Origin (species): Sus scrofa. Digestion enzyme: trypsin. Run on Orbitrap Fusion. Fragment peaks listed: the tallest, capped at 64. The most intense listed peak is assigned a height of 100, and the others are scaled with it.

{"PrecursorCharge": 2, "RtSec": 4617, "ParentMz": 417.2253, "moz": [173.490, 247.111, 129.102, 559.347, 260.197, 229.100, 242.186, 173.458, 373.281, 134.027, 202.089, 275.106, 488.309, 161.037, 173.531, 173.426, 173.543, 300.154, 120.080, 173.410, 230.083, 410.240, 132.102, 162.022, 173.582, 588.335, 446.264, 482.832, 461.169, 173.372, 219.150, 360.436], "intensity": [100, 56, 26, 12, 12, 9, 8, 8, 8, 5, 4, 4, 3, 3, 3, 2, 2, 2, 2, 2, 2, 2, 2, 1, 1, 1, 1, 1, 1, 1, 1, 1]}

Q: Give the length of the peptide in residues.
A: Number of residues: 7.

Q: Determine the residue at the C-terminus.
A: L/I = leucine or isoleucine.

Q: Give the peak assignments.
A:
y1	132.10
y2	260.20
y3	373.28
y4	488.31
y5	559.35
b2	275.11
b4	461.17
y2-H2O	242.19
a1	134.03
a2	247.11
int(IAD)	300.15

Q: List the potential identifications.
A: C[Carboxymethyl]IADLKL
Conf.: confident, 99%

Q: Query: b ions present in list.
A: b2 and b4.

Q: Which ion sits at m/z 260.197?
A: Assignment for m/z 260.197: y2, i.e. the last 2 residues (KL), charge 1+.

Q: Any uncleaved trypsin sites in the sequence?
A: 1; cleavage was missed after K6.

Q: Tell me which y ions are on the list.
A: y1, y2, y3, y4 and y5.